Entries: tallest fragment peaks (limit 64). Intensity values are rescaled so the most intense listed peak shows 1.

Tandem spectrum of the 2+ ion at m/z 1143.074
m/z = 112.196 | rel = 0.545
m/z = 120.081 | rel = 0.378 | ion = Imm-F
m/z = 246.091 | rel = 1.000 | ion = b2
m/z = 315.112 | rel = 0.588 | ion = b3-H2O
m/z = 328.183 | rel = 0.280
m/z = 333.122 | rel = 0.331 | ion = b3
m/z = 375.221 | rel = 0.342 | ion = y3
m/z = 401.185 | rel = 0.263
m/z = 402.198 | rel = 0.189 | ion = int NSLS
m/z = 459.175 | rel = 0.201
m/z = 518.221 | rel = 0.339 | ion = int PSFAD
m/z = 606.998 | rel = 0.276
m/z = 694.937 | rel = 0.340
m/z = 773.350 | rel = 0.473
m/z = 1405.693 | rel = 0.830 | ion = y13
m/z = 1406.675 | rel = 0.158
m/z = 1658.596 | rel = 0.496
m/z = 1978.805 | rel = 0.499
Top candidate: MNSLSLFSPSFADSVIDVLDK 60%
Precursor neutral mass: 2284.133 Da

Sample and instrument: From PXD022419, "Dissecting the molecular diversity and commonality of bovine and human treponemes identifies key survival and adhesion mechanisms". Sample conditions: organism: Treponema pedis; material: cell pellet. The digest was prepared with trypsin. Mass spectrometer used: Q Exactive.